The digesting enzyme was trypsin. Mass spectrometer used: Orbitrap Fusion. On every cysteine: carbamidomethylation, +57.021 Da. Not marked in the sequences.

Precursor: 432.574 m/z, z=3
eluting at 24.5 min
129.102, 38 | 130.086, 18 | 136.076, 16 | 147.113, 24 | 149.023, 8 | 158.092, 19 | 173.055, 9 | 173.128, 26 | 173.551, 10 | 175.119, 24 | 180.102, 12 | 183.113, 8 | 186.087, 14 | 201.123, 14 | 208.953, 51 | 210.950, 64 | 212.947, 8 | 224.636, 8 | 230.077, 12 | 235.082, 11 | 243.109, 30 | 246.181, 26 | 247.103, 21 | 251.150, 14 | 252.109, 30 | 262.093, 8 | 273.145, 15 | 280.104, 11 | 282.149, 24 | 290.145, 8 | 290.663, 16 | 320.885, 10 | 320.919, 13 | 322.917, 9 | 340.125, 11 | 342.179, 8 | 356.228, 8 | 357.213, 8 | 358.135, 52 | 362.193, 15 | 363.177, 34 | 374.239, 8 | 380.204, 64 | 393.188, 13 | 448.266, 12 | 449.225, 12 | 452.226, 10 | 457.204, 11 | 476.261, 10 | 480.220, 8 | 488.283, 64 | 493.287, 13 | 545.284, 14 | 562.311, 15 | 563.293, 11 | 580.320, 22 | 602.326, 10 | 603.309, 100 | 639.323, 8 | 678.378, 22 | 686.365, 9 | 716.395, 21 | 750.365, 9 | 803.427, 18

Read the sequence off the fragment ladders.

In neutral form, the 3+ precursor at m/z 432.574 has a mass of 1294.700 Da.

The y-ion series, read from the C-terminus, with a start of 19.018 (water plus a proton):
y1 147.113: +128.095 = K
y2 246.181: +99.068 = V
y3 374.239: +128.058 = Q
y(n) 488.283: +114.044 = maybe N, or G + G
y(n) 603.309: +115.026 = D
y(n) 716.395: +113.086 = L/I
y(n) 803.427: +87.032 = S
How far from the last y ion to MH+? 492.28 = a gap that this step does not resolve

The b-ion series, read from the N-terminus, with a start of 1.007 (one proton):
b(n) 380.204: +379.197 = a gap that this step does not resolve
b(n) 493.287: +113.083 = L/I
b(n) 580.320: +87.033 = S

So far the sequence reads [379.197 Da]LSLD[114.044 Da]QVK, with masses in place of the unread parts. L is written for L/I.

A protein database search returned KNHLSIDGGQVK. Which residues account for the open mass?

- KNH: calculated 379.197, observed 379.197
- GG: calculated 114.043, observed 114.044
Its calculated mass is 1294.699 Da, and the precursor gives 1294.700.

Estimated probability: 99%
Fragment ions: 147.113 y1 | 246.181 y2 | 374.239 y3 | 488.283 y5 | 603.309 y6 | 716.395 y7 | 803.427 y8 | 380.204 b3 | 493.287 b4 | 580.320 b5 | 290.663 b5^2+ | 129.102 y1-18 | 130.086 y1-17 | 356.228 y3-18 | 357.213 y3-17 | 362.193 b3-18 | 363.177 b3-17 | 476.261 b4-17 | 562.311 b5-18 | 563.293 b5-17 | 282.149 b5-17^2+ | 158.092 internal GQ-28 | 173.055 internal DG | 173.128 internal LS-28 | 183.113 internal LS-18 | 186.087 internal GQ | 201.123 internal LS | 230.077 internal DGG | 243.109 internal GGQ | 251.150 internal HL | 252.109 internal NH | 342.179 internal GGQV | 358.135 internal DGGQ | 452.226 internal NHLS